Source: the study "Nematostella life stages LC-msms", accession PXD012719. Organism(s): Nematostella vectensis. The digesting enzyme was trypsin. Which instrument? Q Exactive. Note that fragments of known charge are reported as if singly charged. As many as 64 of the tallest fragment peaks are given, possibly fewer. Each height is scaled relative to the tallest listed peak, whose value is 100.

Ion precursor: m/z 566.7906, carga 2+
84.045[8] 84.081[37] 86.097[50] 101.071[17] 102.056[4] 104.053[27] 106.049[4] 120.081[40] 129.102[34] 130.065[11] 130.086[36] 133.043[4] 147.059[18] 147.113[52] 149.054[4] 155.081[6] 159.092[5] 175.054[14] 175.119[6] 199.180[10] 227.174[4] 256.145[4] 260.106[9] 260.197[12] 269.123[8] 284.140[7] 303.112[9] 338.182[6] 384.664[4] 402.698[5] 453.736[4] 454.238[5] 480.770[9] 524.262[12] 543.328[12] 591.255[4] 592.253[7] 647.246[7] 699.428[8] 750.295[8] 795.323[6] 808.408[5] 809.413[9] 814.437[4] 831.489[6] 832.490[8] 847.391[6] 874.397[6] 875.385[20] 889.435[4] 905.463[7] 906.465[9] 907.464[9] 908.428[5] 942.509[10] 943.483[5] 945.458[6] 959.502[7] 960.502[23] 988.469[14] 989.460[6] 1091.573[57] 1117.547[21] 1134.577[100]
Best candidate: (carb)-MQMRPWLK [85%]
Mods: carbamylation on the N-terminus
Formula: C50H81N15O11S2
Monoisotopic mass: 1131.5681 Da
Matched intensity: 38%
Bonds covered: 6 of 7
From protein: Vitellogenin (NEMVEDRAFT_v1g205229, A7S177)
Protein positions: 987-994
Residues whose order the peaks leave open: P5-W6
Peak annotations: 147.113 is y(1)+, 86.097 is imm. L/I, 84.081 is imm. K-NH3, 130.086 is y(1)-NH3+, 129.102 is y(1)-H2O+, 104.053 is imm. M, 147.059 is a(1)+, 101.071 is imm. Q, 175.054 is b(1)+, 260.197 is y(2)+, 543.328 is y(4)+, 303.112 is b(2)+, 84.045 is imm. Q-NH3, 699.428 is y(5)+, 159.092 is imm. W